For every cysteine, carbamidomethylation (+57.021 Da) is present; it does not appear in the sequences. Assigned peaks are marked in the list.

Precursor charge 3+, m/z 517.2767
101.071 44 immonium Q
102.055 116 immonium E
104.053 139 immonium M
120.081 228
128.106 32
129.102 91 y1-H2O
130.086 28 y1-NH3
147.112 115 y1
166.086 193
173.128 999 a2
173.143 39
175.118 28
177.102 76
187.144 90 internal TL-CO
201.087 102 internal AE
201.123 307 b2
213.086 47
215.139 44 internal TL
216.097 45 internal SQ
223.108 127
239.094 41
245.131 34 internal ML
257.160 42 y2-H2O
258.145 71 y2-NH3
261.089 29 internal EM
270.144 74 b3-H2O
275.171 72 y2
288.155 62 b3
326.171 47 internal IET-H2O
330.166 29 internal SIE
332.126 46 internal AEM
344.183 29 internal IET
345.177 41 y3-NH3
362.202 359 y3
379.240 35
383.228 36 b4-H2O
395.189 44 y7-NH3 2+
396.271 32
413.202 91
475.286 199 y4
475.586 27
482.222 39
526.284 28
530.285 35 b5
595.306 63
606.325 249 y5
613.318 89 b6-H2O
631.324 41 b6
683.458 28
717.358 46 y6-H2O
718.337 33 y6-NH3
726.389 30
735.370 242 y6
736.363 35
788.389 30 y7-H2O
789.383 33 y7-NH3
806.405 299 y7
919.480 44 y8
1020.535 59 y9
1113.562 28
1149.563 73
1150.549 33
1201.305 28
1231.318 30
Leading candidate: SLSIETLAEMLSQK
Conf.: secure
Molecular formula: C66H116N16O24S
Calculated monoisotopic mass: 1548.8069 Da
Precursor mass error: +0.9 ppm
Cleavages seen: 11 of 13
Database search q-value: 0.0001
Observed mass: 1548.808 Da
Residues the ladder does not order: S1-L2, I4-E5

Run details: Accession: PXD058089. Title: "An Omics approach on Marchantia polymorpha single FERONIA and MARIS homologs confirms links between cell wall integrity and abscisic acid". The origin of the sample is Marchantia polymorpha. Proteins were proteolysed with trypsin. Which instrument and fragmentation? Q Exactive Plus and HCD.